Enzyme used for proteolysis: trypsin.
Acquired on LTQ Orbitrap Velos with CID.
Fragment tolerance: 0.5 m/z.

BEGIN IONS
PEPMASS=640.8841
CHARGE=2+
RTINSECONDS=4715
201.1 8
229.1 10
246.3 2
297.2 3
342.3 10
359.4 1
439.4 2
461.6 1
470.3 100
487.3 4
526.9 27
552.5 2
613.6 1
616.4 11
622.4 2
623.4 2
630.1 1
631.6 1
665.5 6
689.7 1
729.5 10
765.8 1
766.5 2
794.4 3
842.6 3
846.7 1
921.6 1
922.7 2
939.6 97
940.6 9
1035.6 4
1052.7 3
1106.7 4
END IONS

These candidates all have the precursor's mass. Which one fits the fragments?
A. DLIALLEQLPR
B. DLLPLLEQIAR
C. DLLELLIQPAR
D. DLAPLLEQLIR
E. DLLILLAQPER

The answer is DLLPLLEQIAR, option B. b and y ions with a match: 7 for A, 19 for B, 9 for C, 5 for D and 7 for E.

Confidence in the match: 99%
Assigned peaks:
201.1  a2
229.1  b2
246.3  y2
342.3  b3
359.4  y3
439.4  b4
470.3  y8++ or y4-NH3
487.3  y4
526.9  y9++
552.5  b5
616.4  y5
665.5  b6
729.5  y6
766.5  a7
794.4  b7
842.6  y7
921.6  y8-H2O
939.6  y8
940.6  y8 isotope
1052.7  y9
1106.7  b10